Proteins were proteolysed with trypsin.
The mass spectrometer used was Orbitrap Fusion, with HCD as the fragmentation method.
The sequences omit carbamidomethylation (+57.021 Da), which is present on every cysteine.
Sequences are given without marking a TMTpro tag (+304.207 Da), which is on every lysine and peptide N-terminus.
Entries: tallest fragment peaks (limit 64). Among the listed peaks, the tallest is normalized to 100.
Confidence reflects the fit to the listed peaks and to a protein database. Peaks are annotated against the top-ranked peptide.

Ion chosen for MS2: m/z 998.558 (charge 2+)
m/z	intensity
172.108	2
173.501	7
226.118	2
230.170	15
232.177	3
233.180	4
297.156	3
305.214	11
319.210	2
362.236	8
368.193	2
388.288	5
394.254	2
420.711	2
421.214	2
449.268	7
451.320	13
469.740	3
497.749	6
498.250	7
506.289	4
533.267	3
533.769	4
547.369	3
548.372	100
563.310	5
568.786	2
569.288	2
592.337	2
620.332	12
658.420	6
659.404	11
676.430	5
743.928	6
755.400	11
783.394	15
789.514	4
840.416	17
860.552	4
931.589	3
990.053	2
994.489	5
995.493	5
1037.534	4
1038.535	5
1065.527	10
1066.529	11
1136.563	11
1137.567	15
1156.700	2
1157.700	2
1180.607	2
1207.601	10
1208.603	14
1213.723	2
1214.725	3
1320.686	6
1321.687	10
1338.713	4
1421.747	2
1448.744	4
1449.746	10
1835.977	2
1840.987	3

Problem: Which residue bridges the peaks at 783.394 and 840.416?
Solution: The spacing of 57.022 matches glycine (G), whose residue mass is 57.021.

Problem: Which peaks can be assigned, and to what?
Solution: {"y2": 548.372, "b7": 840.416, "b6": 783.394, "b11 iso1": 1137.567, "y1": 451.320, "b5": 620.332, "y3-NH3": 659.404, "b10 iso1": 1066.529, "a6": 755.400, "cleaved tag": 305.214, "b11": 1136.563, "b10": 1065.527, "b13 iso1": 1321.687, "b12": 1207.601, "b1": 362.236, "b2": 449.268, "b13": 1320.686, "y3-H2O": 658.420, "b9 iso1": 995.493, "a10 iso1": 1038.535, "b4": 563.310, "y3": 676.430, "b9": 994.489, "y4": 789.514, "a10": 1037.534, "b3": 506.289, "b14": 1448.744, "y5": 860.552, "int PGAA": 297.156, "y6": 931.589, "int PGAAA": 368.193, "precursor-NH3(2+)": 990.053, "int QP": 226.118, "a5": 592.337, "y9 iso1": 1157.700, "y9": 1156.700, "y10": 1213.723}

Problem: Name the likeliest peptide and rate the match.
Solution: GSGGGYGPGAAALQPK
Probability correct: 99%

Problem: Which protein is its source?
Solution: WAS/WASL interacting protein family, member 2 (Wipf2, D3ZUD3), residues 69 to 84.

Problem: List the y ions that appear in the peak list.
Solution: y1, y2, y3, y4, y5, y6, y9 and y10.

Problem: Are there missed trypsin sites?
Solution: It has none.